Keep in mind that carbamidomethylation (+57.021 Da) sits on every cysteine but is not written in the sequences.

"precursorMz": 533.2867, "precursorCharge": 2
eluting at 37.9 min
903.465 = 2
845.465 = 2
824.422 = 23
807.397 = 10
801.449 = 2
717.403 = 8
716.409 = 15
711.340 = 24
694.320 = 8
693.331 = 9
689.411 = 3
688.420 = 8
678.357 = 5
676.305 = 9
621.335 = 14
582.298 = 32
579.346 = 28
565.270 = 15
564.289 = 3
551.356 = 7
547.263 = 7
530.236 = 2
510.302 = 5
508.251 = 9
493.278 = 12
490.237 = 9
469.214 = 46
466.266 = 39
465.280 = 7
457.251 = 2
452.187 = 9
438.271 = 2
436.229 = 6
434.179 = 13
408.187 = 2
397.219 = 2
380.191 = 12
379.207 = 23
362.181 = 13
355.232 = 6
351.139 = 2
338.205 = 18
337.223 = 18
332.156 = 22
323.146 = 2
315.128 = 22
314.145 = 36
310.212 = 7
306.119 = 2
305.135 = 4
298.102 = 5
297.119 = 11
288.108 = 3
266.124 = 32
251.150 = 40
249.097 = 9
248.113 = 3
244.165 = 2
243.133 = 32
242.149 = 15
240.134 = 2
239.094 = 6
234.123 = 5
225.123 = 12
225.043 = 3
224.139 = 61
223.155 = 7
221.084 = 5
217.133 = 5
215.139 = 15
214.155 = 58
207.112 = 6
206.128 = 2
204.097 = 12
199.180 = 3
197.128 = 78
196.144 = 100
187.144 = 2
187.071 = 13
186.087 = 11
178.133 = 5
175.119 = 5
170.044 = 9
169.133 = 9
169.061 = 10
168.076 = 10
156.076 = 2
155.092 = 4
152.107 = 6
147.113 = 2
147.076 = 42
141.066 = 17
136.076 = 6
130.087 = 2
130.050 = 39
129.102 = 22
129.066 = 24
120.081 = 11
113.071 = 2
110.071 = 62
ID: QLLELHQGQ
Match probability: 99%
Mods: none
Calculated monoisotopic mass: 1064.5615 Da
Precursor neutral mass: 1064.559 Da
Explained peaks:
immonium H: 110.071
y1-H2O: 129.066
y1-NH3: 130.050
y1: 147.076
y2-H2O: 186.087
y2-NH3: 187.071
y2: 204.097
a2: 214.155
LE-CO internal: 215.139
LH-CO internal: 223.155
b2-H2O: 224.139
b2-NH3: 225.123
b2: 242.149
LE internal: 243.133
LH internal: 251.150
HQ internal: 266.124
y3-H2O: 314.145
y3-NH3: 315.128
HQG internal: 323.146
y3: 332.156
b3-H2O: 337.223
b3-NH3: 338.205
b3: 355.232
ELH-H2O internal: 362.181
LHQ internal: 379.207
ELH internal: 380.191
LHQG internal: 436.229
y4-NH3: 452.187
b4-H2O: 466.266
y4: 469.214
LELH internal: 493.278
ELHQ internal: 508.251
y5-NH3: 565.270
b5-H2O: 579.346
y5: 582.298
y6-H2O: 693.331
y6-NH3: 694.320
y6: 711.340
b6-H2O: 716.409
y7-NH3: 807.397
y7: 824.422

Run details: The sample was prepared from Homo sapiens. The experiment used HCD for fragmentation.